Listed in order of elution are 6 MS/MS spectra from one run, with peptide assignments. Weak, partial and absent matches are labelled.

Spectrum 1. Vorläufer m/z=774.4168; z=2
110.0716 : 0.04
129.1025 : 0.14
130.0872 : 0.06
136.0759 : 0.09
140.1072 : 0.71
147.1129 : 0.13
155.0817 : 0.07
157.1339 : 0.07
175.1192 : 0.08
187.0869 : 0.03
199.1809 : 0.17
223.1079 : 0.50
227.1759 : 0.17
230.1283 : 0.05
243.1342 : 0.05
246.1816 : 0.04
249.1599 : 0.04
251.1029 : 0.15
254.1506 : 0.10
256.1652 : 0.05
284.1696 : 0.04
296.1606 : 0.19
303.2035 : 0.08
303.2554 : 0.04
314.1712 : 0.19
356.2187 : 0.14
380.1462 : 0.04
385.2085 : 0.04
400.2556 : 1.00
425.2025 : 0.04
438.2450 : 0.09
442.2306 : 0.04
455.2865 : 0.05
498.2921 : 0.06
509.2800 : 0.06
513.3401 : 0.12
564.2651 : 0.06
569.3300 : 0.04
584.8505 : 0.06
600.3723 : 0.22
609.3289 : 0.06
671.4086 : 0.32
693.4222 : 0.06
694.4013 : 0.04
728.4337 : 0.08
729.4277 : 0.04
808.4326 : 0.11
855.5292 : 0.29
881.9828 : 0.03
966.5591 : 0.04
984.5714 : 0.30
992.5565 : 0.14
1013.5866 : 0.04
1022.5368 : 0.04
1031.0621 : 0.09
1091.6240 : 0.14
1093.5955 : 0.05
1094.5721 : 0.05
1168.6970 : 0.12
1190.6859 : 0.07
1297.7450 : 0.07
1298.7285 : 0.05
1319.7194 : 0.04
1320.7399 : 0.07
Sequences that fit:
  SYEK[Propionyl]EK[Propionyl]ASLPGVK: 90%
Peak identities:
110.0716 : 0.04 = ?
129.1025 : 0.14 = y(1)-H2O
130.0872 : 0.06 = y(1)-NH3
136.0759 : 0.09 = imm(Y)
140.1072 : 0.71 = ?
147.1129 : 0.13 = y(1)
155.0817 : 0.07 = int. PG
157.1339 : 0.07 = ?
175.1192 : 0.08 = ?
187.0869 : 0.03 = ?
199.1809 : 0.17 = ?
223.1079 : 0.50 = a(2)
227.1759 : 0.17 = ?
230.1283 : 0.05 = ?
243.1342 : 0.05 = ?
246.1816 : 0.04 = y(2)
249.1599 : 0.04 = ?
251.1029 : 0.15 = b(2)
254.1506 : 0.10 = int. PGV
256.1652 : 0.05 = int. K[Propionyl]A
284.1696 : 0.04 = ?
296.1606 : 0.19 = int. EK[Propionyl]-H2O
303.2035 : 0.08 = y(3)
303.2554 : 0.04 = ?
314.1712 : 0.19 = int. EK[Propionyl]
356.2187 : 0.14 = ?
380.1462 : 0.04 = b(3)
385.2085 : 0.04 = int. EK[Propionyl]A
400.2556 : 1.00 = y(4)
425.2025 : 0.04 = ?
438.2450 : 0.09 = ?
442.2306 : 0.04 = ?
455.2865 : 0.05 = ?
498.2921 : 0.06 = int. K[Propionyl]EK[Propionyl]
509.2800 : 0.06 = ?
513.3401 : 0.12 = y(5)
564.2651 : 0.06 = b(4)
569.3300 : 0.04 = int. K[Propionyl]EK[Propionyl]A
584.8505 : 0.06 = y(10)++
600.3723 : 0.22 = y(6)
609.3289 : 0.06 = ?
671.4086 : 0.32 = y(7)
693.4222 : 0.06 = ?
694.4013 : 0.04 = ?
728.4337 : 0.08 = ?
729.4277 : 0.04 = ?
808.4326 : 0.11 = ?
855.5292 : 0.29 = y(8)
881.9828 : 0.03 = ?
966.5591 : 0.04 = y(9)-H2O
984.5714 : 0.30 = y(9)
992.5565 : 0.14 = ?
1013.5866 : 0.04 = ?
1022.5368 : 0.04 = ?
1031.0621 : 0.09 = ?
1091.6240 : 0.14 = ?
1093.5955 : 0.05 = ?
1094.5721 : 0.05 = ?
1168.6970 : 0.12 = y(10)
1190.6859 : 0.07 = ?
1297.7450 : 0.07 = y(11)
1298.7285 : 0.05 = ?
1319.7194 : 0.04 = ?
1320.7399 : 0.07 = ?

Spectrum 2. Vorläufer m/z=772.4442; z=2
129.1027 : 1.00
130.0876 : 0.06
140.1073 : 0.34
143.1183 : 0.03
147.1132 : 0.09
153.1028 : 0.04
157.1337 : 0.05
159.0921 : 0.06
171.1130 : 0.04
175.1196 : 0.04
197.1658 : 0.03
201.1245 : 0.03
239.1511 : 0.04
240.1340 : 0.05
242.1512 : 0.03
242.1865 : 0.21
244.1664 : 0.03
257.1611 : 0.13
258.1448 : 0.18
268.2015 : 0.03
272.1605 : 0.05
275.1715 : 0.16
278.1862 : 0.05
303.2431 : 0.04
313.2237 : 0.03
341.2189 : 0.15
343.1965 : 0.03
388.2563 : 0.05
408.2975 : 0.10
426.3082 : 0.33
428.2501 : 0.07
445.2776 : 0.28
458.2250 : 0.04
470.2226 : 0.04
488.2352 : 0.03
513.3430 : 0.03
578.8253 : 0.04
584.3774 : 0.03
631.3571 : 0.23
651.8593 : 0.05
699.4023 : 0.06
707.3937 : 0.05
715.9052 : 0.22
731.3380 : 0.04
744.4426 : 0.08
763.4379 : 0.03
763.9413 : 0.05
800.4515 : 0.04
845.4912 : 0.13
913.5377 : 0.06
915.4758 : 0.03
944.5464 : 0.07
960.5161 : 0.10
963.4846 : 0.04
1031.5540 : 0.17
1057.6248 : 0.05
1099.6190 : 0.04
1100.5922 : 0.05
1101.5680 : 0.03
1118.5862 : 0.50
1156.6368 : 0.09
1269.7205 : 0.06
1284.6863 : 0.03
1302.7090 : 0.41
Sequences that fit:
  LKK[Propionyl]SADTLWGIQK: 90%
Peak identities:
129.1027 : 1.00 = y(1)-H2O
130.0876 : 0.06 = y(1)-NH3
140.1073 : 0.34 = ?
143.1183 : 0.03 = int. GI-CO
147.1132 : 0.09 = y(1)
153.1028 : 0.04 = ?
157.1337 : 0.05 = ?
159.0921 : 0.06 = imm(W)
171.1130 : 0.04 = int. GI
175.1196 : 0.04 = ?
197.1658 : 0.03 = ?
201.1245 : 0.03 = ?
239.1511 : 0.04 = ?
240.1340 : 0.05 = ?
242.1512 : 0.03 = int. IQ
242.1865 : 0.21 = b(2)
244.1664 : 0.03 = int. K[Propionyl]S-CO
257.1611 : 0.13 = y(2)-H2O
258.1448 : 0.18 = y(2)-NH3
268.2015 : 0.03 = ?
272.1605 : 0.05 = int. K[Propionyl]S
275.1715 : 0.16 = y(2)
278.1862 : 0.05 = ?
303.2431 : 0.04 = ?
313.2237 : 0.03 = int. KK[Propionyl]
341.2189 : 0.15 = ?
343.1965 : 0.03 = int. K[Propionyl]SA
388.2563 : 0.05 = y(3)
408.2975 : 0.10 = b(3)-H2O
426.3082 : 0.33 = b(3)
428.2501 : 0.07 = y(4)-NH3
445.2776 : 0.28 = y(4)
458.2250 : 0.04 = int. K[Propionyl]SAD
470.2226 : 0.04 = ?
488.2352 : 0.03 = ?
513.3430 : 0.03 = b(4)
578.8253 : 0.04 = b(10)++
584.3774 : 0.03 = b(5)
631.3571 : 0.23 = y(5)
651.8593 : 0.05 = y(11)++
699.4023 : 0.06 = b(6)
707.3937 : 0.05 = y(12)-NH3++
715.9052 : 0.22 = y(12)++
731.3380 : 0.04 = ?
744.4426 : 0.08 = y(6)
763.4379 : 0.03 = prec-H2O++
763.9413 : 0.05 = prec-NH3++
800.4515 : 0.04 = b(7)
845.4912 : 0.13 = y(7)
913.5377 : 0.06 = b(8)
915.4758 : 0.03 = ?
944.5464 : 0.07 = ?
960.5161 : 0.10 = y(8)
963.4846 : 0.04 = ?
1031.5540 : 0.17 = y(9)
1057.6248 : 0.05 = ?
1099.6190 : 0.04 = b(9)
1100.5922 : 0.05 = ?
1101.5680 : 0.03 = y(10)-NH3
1118.5862 : 0.50 = y(10)
1156.6368 : 0.09 = b(10)
1269.7205 : 0.06 = b(11)
1284.6863 : 0.03 = y(11)-H2O
1302.7090 : 0.41 = y(11)

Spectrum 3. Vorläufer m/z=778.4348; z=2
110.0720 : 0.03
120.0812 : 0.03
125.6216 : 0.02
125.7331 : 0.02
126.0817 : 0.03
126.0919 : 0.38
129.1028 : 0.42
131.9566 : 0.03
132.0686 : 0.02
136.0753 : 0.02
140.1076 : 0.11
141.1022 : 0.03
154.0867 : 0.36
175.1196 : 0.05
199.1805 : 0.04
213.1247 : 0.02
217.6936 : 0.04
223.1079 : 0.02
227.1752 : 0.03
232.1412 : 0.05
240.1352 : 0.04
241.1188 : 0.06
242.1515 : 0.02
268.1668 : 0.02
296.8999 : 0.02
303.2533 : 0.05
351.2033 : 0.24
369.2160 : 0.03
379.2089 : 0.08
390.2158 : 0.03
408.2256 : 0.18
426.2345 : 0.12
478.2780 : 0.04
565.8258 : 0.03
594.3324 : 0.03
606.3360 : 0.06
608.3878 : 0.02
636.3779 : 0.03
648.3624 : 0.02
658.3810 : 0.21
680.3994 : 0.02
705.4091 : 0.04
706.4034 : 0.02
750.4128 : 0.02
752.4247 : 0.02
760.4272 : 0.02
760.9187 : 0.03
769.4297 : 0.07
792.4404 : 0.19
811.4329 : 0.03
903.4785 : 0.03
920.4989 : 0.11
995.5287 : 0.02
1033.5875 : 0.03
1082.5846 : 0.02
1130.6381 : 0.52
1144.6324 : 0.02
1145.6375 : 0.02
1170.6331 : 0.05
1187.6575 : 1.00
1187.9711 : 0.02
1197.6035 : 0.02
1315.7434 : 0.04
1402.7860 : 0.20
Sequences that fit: unassigned

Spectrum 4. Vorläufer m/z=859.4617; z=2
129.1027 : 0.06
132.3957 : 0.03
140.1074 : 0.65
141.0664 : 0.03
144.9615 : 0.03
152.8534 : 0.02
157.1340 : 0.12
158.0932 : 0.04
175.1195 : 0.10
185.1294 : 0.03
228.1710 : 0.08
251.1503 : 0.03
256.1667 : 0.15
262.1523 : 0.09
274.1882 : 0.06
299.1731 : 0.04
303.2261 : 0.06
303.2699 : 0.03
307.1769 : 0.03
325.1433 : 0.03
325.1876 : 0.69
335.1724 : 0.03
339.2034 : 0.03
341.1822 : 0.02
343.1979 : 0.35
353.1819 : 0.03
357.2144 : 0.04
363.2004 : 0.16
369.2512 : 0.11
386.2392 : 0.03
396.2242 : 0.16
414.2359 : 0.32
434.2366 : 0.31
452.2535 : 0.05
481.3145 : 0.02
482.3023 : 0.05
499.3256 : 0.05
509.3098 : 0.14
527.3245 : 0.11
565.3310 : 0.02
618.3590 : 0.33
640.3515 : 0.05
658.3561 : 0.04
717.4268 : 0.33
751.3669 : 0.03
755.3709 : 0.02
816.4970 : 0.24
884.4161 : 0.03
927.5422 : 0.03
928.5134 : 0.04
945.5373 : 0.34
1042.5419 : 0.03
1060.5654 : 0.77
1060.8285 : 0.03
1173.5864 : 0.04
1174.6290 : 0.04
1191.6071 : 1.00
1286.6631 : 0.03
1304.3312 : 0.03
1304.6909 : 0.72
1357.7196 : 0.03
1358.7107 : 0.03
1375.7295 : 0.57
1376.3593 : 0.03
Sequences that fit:
  GTK[Propionyl]ALMDEVVK[Propionyl]ATSR: 90%
Peak identities:
129.1027 : 0.06 = ?
132.3957 : 0.03 = ?
140.1074 : 0.65 = ?
141.0664 : 0.03 = b(2)-H2O
144.9615 : 0.03 = ?
152.8534 : 0.02 = ?
157.1340 : 0.12 = int. AL-CO
158.0932 : 0.04 = y(1)-NH3
175.1195 : 0.10 = y(1)
185.1294 : 0.03 = int. AL
228.1710 : 0.08 = int. K[Propionyl]A-CO
251.1503 : 0.03 = ?
256.1667 : 0.15 = int. K[Propionyl]A
262.1523 : 0.09 = y(2)
274.1882 : 0.06 = ?
299.1731 : 0.04 = ?
303.2261 : 0.06 = ?
303.2699 : 0.03 = ?
307.1769 : 0.03 = ?
325.1433 : 0.03 = ?
325.1876 : 0.69 = b(3)-H2O
335.1724 : 0.03 = ?
339.2034 : 0.03 = int. TK[Propionyl]A-H2O
341.1822 : 0.02 = ?
343.1979 : 0.35 = b(3)
353.1819 : 0.03 = ?
357.2144 : 0.04 = int. TK[Propionyl]A
363.2004 : 0.16 = y(3)
369.2512 : 0.11 = int. K[Propionyl]AL
386.2392 : 0.03 = a(4)
396.2242 : 0.16 = b(4)-H2O
414.2359 : 0.32 = b(4)
434.2366 : 0.31 = y(4)
452.2535 : 0.05 = ?
481.3145 : 0.02 = ?
482.3023 : 0.05 = ?
499.3256 : 0.05 = a(5)
509.3098 : 0.14 = b(5)-H2O
527.3245 : 0.11 = b(5)
565.3310 : 0.02 = ?
618.3590 : 0.33 = y(5)
640.3515 : 0.05 = b(6)-H2O
658.3561 : 0.04 = b(6)
717.4268 : 0.33 = y(6)
751.3669 : 0.03 = ?
755.3709 : 0.02 = b(7)-H2O
816.4970 : 0.24 = y(7)
884.4161 : 0.03 = b(8)-H2O
927.5422 : 0.03 = ?
928.5134 : 0.04 = y(8)-NH3
945.5373 : 0.34 = y(8)
1042.5419 : 0.03 = ?
1060.5654 : 0.77 = y(9)
1060.8285 : 0.03 = ?
1173.5864 : 0.04 = y(10)-H2O
1174.6290 : 0.04 = ?
1191.6071 : 1.00 = y(10)
1286.6631 : 0.03 = ?
1304.3312 : 0.03 = ?
1304.6909 : 0.72 = y(11)
1357.7196 : 0.03 = y(12)-H2O
1358.7107 : 0.03 = y(12)-NH3
1375.7295 : 0.57 = y(12)
1376.3593 : 0.03 = ?

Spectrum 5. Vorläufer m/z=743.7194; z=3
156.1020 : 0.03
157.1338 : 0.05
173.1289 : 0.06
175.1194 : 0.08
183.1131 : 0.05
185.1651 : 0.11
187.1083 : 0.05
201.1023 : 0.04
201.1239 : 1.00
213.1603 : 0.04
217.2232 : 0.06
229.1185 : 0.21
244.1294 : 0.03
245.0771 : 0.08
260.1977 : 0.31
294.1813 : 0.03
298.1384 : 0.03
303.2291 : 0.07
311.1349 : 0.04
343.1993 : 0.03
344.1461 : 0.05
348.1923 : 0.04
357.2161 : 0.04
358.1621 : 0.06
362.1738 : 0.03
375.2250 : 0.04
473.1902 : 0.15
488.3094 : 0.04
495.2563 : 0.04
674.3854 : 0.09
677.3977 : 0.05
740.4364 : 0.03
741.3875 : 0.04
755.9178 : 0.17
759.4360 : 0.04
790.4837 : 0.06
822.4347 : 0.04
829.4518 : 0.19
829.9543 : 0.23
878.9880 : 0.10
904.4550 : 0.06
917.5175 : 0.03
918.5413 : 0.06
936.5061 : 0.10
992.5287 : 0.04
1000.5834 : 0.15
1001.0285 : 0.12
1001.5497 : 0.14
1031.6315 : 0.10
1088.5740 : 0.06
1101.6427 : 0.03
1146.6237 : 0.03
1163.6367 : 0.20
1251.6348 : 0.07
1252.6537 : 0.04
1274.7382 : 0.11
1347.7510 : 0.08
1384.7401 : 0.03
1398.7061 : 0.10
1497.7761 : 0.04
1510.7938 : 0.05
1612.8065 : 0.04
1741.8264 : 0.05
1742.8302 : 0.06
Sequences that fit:
  DIEDVFYK[Propionyl]YGAIRDIDLK: 90%
Peak identities:
156.1020 : 0.03 = ?
157.1338 : 0.05 = ?
173.1289 : 0.06 = ?
175.1194 : 0.08 = ?
183.1131 : 0.05 = ?
185.1651 : 0.11 = ?
187.1083 : 0.05 = ?
201.1023 : 0.04 = ?
201.1239 : 1.00 = a(2)
213.1603 : 0.04 = ?
217.2232 : 0.06 = ?
229.1185 : 0.21 = b(2)
244.1294 : 0.03 = ?
245.0771 : 0.08 = int. ED
260.1977 : 0.31 = y(2)
294.1813 : 0.03 = ?
298.1384 : 0.03 = ?
303.2291 : 0.07 = ?
311.1349 : 0.04 = ?
343.1993 : 0.03 = ?
344.1461 : 0.05 = int. EDV
348.1923 : 0.04 = int. YK[Propionyl]
357.2161 : 0.04 = y(3)-H2O
358.1621 : 0.06 = b(3)
362.1738 : 0.03 = int. DVF
375.2250 : 0.04 = y(3)
473.1902 : 0.15 = b(4)
488.3094 : 0.04 = y(4)
495.2563 : 0.04 = ?
674.3854 : 0.09 = y(11)++
677.3977 : 0.05 = ?
740.4364 : 0.03 = ?
741.3875 : 0.04 = ?
755.9178 : 0.17 = y(12)++
759.4360 : 0.04 = y(6)
790.4837 : 0.06 = ?
822.4347 : 0.04 = ?
829.4518 : 0.19 = y(13)++
829.9543 : 0.23 = y(13)++ 13C
878.9880 : 0.10 = y(14)++
904.4550 : 0.06 = ?
917.5175 : 0.03 = ?
918.5413 : 0.06 = ?
936.5061 : 0.10 = y(15)++
992.5287 : 0.04 = ?
1000.5834 : 0.15 = y(9)
1001.0285 : 0.12 = y(16)++
1001.5497 : 0.14 = ?
1031.6315 : 0.10 = ?
1088.5740 : 0.06 = ?
1101.6427 : 0.03 = ?
1146.6237 : 0.03 = y(10)-NH3
1163.6367 : 0.20 = y(10)
1251.6348 : 0.07 = ?
1252.6537 : 0.04 = ?
1274.7382 : 0.11 = ?
1347.7510 : 0.08 = y(11)
1384.7401 : 0.03 = ?
1398.7061 : 0.10 = ?
1497.7761 : 0.04 = ?
1510.7938 : 0.05 = ?
1612.8065 : 0.04 = ?
1741.8264 : 0.05 = ?
1742.8302 : 0.06 = ?

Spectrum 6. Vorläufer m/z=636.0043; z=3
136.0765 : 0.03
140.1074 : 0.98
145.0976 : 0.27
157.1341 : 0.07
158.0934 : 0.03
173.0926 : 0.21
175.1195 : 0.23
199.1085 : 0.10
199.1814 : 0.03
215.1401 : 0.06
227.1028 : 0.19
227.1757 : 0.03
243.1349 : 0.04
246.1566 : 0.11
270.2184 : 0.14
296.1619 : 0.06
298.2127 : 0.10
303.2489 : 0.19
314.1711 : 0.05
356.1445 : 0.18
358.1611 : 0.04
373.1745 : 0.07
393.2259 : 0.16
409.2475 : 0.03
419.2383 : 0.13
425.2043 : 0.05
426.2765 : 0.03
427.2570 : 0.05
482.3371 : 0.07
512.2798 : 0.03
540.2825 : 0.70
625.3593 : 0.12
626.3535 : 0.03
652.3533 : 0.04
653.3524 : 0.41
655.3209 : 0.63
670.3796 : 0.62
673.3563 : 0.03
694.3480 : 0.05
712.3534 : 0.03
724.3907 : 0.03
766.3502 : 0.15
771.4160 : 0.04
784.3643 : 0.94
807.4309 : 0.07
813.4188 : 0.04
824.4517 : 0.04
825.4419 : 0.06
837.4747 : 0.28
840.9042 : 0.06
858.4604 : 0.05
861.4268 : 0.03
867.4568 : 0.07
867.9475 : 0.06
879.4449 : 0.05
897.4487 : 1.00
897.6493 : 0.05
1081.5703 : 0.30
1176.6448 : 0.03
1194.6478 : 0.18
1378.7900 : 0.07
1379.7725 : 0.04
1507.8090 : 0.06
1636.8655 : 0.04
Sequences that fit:
  ATPEEK[Propionyl]LK[Propionyl]LEDFFAR: 90%
Peak identities:
136.0765 : 0.03 = ?
140.1074 : 0.98 = ?
145.0976 : 0.27 = a(2)
157.1341 : 0.07 = ?
158.0934 : 0.03 = y(1)-NH3
173.0926 : 0.21 = b(2)
175.1195 : 0.23 = y(1)
199.1085 : 0.10 = int. TP
199.1814 : 0.03 = ?
215.1401 : 0.06 = int. LE-CO
227.1028 : 0.19 = int. PE
227.1757 : 0.03 = ?
243.1349 : 0.04 = int. LE
246.1566 : 0.11 = y(2)
270.2184 : 0.14 = int. K[Propionyl]L-CO
296.1619 : 0.06 = int. EK[Propionyl]-H2O
298.2127 : 0.10 = int. K[Propionyl]L
303.2489 : 0.19 = ?
314.1711 : 0.05 = int. EK[Propionyl]
356.1445 : 0.18 = int. PEE
358.1611 : 0.04 = int. LED
373.1745 : 0.07 = ?
393.2259 : 0.16 = y(3)
409.2475 : 0.03 = int. EK[Propionyl]L-H2O
419.2383 : 0.13 = ?
425.2043 : 0.05 = ?
426.2765 : 0.03 = ?
427.2570 : 0.05 = int. EK[Propionyl]L
482.3371 : 0.07 = int. K[Propionyl]LK[Propionyl]
512.2798 : 0.03 = ?
540.2825 : 0.70 = ?
625.3593 : 0.12 = ?
626.3535 : 0.03 = ?
652.3533 : 0.04 = ?
653.3524 : 0.41 = int. PEEK[Propionyl]L
655.3209 : 0.63 = y(5)
670.3796 : 0.62 = ?
673.3563 : 0.03 = ?
694.3480 : 0.05 = b(6)-H2O
712.3534 : 0.03 = b(6)
724.3907 : 0.03 = ?
766.3502 : 0.15 = y(6)-H2O
771.4160 : 0.04 = ?
784.3643 : 0.94 = y(6)
807.4309 : 0.07 = b(7)-H2O
813.4188 : 0.04 = ?
824.4517 : 0.04 = ?
825.4419 : 0.06 = b(7)
837.4747 : 0.28 = int. PEEK[Propionyl]LK[Propionyl]
840.9042 : 0.06 = ?
858.4604 : 0.05 = y(13)-H2O++
861.4268 : 0.03 = ?
867.4568 : 0.07 = y(13)++
867.9475 : 0.06 = ?
879.4449 : 0.05 = y(7)-H2O
897.4487 : 1.00 = y(7)
897.6493 : 0.05 = ?
1081.5703 : 0.30 = y(8)
1176.6448 : 0.03 = y(9)-H2O
1194.6478 : 0.18 = y(9)
1378.7900 : 0.07 = ?
1379.7725 : 0.04 = ?
1507.8090 : 0.06 = y(11)
1636.8655 : 0.04 = y(12)

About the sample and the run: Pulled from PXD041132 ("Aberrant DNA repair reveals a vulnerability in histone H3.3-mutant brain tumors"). The biological source of the sample is Homo sapiens. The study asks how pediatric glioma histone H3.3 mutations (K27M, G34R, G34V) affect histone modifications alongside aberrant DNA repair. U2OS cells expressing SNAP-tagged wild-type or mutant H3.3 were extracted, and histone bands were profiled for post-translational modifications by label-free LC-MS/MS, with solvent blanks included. Experimental condition: strain: U2OS; material: cells (histone gel bands from total extract). Proteins were proteolysed with trypsin. Setup: Q Exactive HF, HCD.